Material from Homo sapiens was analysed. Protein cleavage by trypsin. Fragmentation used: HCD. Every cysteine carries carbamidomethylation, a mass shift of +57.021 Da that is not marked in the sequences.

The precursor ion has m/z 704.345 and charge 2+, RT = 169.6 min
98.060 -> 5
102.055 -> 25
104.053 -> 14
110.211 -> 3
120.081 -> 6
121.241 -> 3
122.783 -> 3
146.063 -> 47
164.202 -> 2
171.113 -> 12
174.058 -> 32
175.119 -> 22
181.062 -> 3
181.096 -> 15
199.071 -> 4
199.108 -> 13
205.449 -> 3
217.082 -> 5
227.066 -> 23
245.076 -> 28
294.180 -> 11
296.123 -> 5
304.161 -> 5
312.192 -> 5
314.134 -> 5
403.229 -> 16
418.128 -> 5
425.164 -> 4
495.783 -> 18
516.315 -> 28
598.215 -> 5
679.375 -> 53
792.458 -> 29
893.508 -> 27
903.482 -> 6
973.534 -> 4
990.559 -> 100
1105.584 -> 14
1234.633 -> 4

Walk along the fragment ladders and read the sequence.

From precursor m/z 704.345 and charge 2+, the neutral mass comes to 1406.675 Da.

In the y series, reading runs from the C-terminus and begins at water plus a proton (19.018):
y1 175.119: +156.101 = R
y2 304.161: +129.042 = E
y3 403.229: +99.068 = V
y4 516.315: +113.086 = L/I
y5 679.375: +163.060 = Y
y6 792.458: +113.083 = L/I
y7 893.508: +101.050 = T
y8 990.559: +97.051 = P
y9 1105.584: +115.025 = D
y10 1234.633: +129.049 = E
From the final y ion to the whole peptide (MH+): 173.05 = M with the terminal +42.01

b ladder (N-terminus first), start = proton (1.007):
b1 174.058: +173.051 = M with the terminal +42.01
b3 418.128: +244.070 = tentatively D + E, or M(+15.99) + P, order unknown

Matched to [Acetyl]-MEDPTLYIVER, 1406.675 Da calc. The ladders do not distinguish L from I.

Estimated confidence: very strong
Explained peaks:
102.055 immonium E
104.053 immonium M
146.063 a1
171.113 internal PT-CO
174.058 b1
175.119 y1
181.096 internal PT-H2O
199.108 internal PT
217.082 internal ED-CO
227.066 internal ED-H2O
245.076 internal ED
294.180 internal PTL-H2O
296.123 internal DPT-H2O
304.161 y2
312.192 internal PTL
314.134 internal DPT
403.229 y3
418.128 b3
495.783 y8(2+)
516.315 y4
598.215 b5-H2O
679.375 y5
792.458 y6
893.508 y7
973.534 y8-NH3
990.559 y8
1105.584 y9
1234.633 y10